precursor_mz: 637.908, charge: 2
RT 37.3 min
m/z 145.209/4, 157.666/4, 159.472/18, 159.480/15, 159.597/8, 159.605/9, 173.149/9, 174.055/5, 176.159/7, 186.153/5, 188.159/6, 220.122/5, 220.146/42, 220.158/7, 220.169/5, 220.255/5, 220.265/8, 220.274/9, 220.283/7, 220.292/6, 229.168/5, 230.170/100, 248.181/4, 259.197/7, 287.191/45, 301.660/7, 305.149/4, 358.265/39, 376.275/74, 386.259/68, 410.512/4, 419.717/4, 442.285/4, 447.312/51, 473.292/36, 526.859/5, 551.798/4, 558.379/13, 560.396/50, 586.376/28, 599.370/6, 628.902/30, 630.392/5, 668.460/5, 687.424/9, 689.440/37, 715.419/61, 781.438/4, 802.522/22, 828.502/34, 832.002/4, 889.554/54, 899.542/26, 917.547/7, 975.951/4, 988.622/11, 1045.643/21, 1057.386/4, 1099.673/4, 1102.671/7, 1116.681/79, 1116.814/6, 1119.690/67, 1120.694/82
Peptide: (+229.16)-GVSLELAK(+229.16) [confident, 99%]
Modified residues: a TMT 6/10/11-plex tag on the N-terminus and a TMT 6/10/11-plex tag on K8
Chemical formula: C52[13C]8H105N11[15N]2O16
Monoisotopic mass: 1273.8011 Da
Protein match: Large ribosomal subunit protein uL16 (rplP, A0A6P1ZD95)
Position in protein: 108-115
Species: Oceanidesulfovibrio marinus
Measured neutral mass: 1273.801 Da
Residues the ladder does not order: none
Identified fragments:
230.170: tag ion
259.197: a1
287.191: b1
358.265: a2
376.275: y1
386.259: b2
447.312: y2
473.292: b3
558.379: a4
560.396: y3
586.376: b4
628.902: precursor-H2O²⁺
687.424: a5
689.440: y4
715.419: b5
802.522: y5
828.502: b6
889.554: y6
899.542: b7
988.622: y7

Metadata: Sample from Oceanidesulfovibrio marinus. Recorded for this sample: run type: fraction series; strain: CS1; material: cells. enzyme=trypsin. Mass spectrometer: Q Exactive Plus. Fragmentation method: HCD.